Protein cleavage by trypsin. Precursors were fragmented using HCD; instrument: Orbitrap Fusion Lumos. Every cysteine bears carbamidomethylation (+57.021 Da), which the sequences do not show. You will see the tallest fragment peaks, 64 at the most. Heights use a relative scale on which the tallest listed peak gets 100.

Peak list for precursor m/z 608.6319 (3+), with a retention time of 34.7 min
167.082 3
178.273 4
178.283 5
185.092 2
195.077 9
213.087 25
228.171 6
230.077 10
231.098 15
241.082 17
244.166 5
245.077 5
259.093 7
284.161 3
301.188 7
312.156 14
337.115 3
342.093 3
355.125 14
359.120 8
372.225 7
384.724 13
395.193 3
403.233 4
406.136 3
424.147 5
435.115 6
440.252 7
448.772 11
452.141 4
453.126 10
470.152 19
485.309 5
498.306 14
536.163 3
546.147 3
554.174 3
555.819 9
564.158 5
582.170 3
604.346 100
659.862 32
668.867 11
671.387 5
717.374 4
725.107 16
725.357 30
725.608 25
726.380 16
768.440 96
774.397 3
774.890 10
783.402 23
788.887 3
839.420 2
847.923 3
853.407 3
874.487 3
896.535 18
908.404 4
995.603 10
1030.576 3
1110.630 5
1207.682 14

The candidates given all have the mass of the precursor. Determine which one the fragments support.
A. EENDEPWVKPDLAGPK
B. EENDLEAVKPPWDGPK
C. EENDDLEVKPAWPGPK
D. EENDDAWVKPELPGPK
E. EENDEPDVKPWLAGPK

Option E.

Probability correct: 0.99
Annotated peaks: PD-CO internal 185.092, PD internal 213.087, VK internal 228.171, ND internal 230.077, a2 231.098, b2-H2O 241.082, y2 244.166, DE internal 245.077, b2 259.093, y3-NH3 284.161, y3 301.188, PDV internal 312.156, b3-H2O 355.125, END internal 359.120, y4 372.225, y7(2+) 384.724, PDVK internal 440.252, y8(2+) 448.772, b4-H2O 470.152, y5 485.309, y9(2+) 498.306, y10(2+) 555.819, y11(2+) 604.346, y12-H2O(2+) 659.862, y12(2+) 668.867, y6 671.387, y13-H2O(2+) 717.374, y13(2+) 726.380, y7 768.440, y14-H2O(2+) 774.397, y14-NH3(2+) 774.890, y14(2+) 783.402, y15(2+) 847.923, y8 896.535, y9 995.603, y10 1110.630, y11 1207.682